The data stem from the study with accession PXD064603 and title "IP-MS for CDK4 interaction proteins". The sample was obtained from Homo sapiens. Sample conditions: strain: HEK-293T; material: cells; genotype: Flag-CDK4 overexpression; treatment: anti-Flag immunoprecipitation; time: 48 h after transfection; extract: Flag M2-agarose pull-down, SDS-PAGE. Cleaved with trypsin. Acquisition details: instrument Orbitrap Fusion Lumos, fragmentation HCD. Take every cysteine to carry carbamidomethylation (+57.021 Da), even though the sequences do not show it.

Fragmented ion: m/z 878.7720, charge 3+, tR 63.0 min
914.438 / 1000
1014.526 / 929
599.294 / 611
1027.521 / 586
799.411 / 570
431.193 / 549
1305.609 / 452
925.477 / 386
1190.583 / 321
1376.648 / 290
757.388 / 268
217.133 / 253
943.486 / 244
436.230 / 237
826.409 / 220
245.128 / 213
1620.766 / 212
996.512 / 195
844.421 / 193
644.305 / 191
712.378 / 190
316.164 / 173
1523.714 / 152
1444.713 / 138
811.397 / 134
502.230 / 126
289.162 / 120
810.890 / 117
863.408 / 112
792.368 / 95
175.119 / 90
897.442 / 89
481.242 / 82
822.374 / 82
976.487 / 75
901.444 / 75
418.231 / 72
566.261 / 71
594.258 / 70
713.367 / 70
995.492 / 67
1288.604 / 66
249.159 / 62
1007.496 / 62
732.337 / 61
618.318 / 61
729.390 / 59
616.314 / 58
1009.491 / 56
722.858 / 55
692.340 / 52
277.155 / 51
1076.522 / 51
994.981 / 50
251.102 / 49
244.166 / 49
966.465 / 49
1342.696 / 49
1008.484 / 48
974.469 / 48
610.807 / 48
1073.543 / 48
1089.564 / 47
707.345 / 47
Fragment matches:
175.119	y1
217.133	int. PF-CO
245.128	int. PF
249.159	int. YL-CO
277.155	int. YL
289.162	y2
316.164	int. APF
431.193	int. PFAD
436.230	y3
481.242	b4
594.258	int. PFADY
599.294	y4
616.314	a5
644.305	b5
707.345	int. PFADYL
712.378	y5
722.858	b13++
729.390	a6
757.388	b6
799.411	y6
810.890	y13++
811.397	y13++ iso1
826.409	b7-H2O
844.421	b7
914.438	y7
925.477	b8-H2O
943.486	b8
996.512	b9-H2O
1014.526	b9
1027.521	y8
1190.583	y9
1305.609	y10
1376.648	y11
1444.713	b13
1523.714	y12
1620.766	y13
Candidate: LTHEYLSVAPFADYLDSIYFNR 0.99
Elemental formula: C124H176N28O36
Calculated monoisotopic mass: 2633.2802 Da
Precursor error: +5.3 ppm
Observed mass: 2633.294 Da
Order not shown by the fragments: L1-E4